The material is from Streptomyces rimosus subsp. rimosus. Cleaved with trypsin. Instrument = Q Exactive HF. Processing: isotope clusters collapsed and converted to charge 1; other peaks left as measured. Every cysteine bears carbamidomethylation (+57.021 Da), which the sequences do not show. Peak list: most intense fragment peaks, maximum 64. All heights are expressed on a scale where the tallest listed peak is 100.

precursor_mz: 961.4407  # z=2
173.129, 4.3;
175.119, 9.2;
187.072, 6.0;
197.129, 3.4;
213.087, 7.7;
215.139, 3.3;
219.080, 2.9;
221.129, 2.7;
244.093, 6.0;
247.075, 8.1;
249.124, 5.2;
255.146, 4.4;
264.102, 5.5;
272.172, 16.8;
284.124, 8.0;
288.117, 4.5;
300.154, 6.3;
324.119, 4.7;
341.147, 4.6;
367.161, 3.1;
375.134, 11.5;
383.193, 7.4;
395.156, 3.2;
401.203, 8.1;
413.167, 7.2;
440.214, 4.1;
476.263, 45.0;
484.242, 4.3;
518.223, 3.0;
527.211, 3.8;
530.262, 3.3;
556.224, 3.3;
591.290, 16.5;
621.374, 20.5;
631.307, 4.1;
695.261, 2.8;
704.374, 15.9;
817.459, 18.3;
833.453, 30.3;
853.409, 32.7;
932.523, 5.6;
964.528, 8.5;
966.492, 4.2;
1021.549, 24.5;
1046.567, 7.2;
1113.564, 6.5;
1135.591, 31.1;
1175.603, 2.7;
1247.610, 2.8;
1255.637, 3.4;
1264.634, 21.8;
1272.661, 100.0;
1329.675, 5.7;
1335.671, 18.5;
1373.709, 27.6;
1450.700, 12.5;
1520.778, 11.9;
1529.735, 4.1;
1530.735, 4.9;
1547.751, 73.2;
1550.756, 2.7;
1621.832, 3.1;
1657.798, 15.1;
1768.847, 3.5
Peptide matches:
#1 MDQPDAENGFLLDGFPR	99%
Mods: none; Formula: C84H124N22O28S; Calculated monoisotopic mass: 1920.8676 Da; Explained intensity: 54%; Protein: Adenylate kinase (adk, A0ABY3Z3L6); Protein positions: 72-88; Neutral mass: 1920.867 Da; Order not fixed by the main ion series: M1-D2, G14-F15
Assigned peaks:
m/z 175.12: y1+
m/z 272.17: y2+
m/z 476.26: y4+
m/z 591.29: y5+
m/z 704.37: y6+
m/z 817.46: y7+
m/z 964.53: y8+
m/z 1021.55: y9+
m/z 1135.59: y10+
m/z 1264.63: y11+
m/z 1335.67: y12+
m/z 1450.70: y13+
m/z 1547.75: y14+
m/z 247.08: b2+
m/z 375.13: b3+
m/z 255.15: y2-NH3+
m/z 1247.61: y11-NH3+
m/z 1529.74: y14-H2O+
m/z 1530.74: y14-NH3+
m/z 1657.80: y15-H2O+
m/z 219.08: a2+
m/z 187.07: int. DA
m/z 213.09: int. PD
m/z 244.09: int. DQ
m/z 284.12: int. PDA
m/z 341.15: int. DQP
m/z 413.17: int. PDAE
m/z 527.21: int. PDAEN